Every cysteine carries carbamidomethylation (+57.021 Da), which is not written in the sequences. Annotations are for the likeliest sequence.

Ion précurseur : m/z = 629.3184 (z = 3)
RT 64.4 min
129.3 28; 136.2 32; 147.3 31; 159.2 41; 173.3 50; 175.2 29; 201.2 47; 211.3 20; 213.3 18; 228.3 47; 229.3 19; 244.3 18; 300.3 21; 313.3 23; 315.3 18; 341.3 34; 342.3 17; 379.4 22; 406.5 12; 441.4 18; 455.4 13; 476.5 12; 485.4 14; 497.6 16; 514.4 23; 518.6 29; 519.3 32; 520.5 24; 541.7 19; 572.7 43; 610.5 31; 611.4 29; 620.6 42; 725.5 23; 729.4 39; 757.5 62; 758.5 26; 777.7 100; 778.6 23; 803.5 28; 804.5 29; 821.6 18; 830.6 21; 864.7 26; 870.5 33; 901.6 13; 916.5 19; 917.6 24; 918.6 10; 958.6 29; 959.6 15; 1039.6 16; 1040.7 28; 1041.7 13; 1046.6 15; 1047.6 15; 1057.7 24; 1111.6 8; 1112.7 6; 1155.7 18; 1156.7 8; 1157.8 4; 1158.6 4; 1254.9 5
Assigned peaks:
m/z 159.2: b2+
m/z 175.2: y1+
m/z 213.3: y3++
m/z 228.3: b3-H2O+
m/z 315.3: b4-H2O+
m/z 379.4: y6++
m/z 610.5: y5+
m/z 729.4: y13++
m/z 757.5: y6+
m/z 758.5: y6+ isotope
m/z 777.7: y14++
m/z 864.7: y16++
m/z 870.5: y7+
m/z 1040.7: y9+
m/z 1041.7: y9+ isotope
m/z 1111.6: b12-H2O+
m/z 1112.7: b12-H2O+ isotope
m/z 1155.7: y10+
m/z 1156.7: y10+ isotope
m/z 1254.9: y11+
Candidate sequences:
  ASSSPSDVDGLIFGQIHR [high]
Mods: none | Calculated mass: 1884.9330 Da | Precursor error: +0.2 ppm | Explained intensity: 37% | Bond coverage: 11 of 17 | Neutral mass: 1884.933 Da | Residues whose order the peaks leave open: A1-S2, S6-D7, G10-L11, G14-Q15, I16-H17

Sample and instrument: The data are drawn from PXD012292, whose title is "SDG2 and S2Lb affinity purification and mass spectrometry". Taxon: Arabidopsis thaliana. Conditions of this sample: material: seedlings; time: 10 days old. Digestion of the proteins employed trypsin. Run on Orbitrap Fusion. The fragment scans are low resolution (about ±0.5 m/z).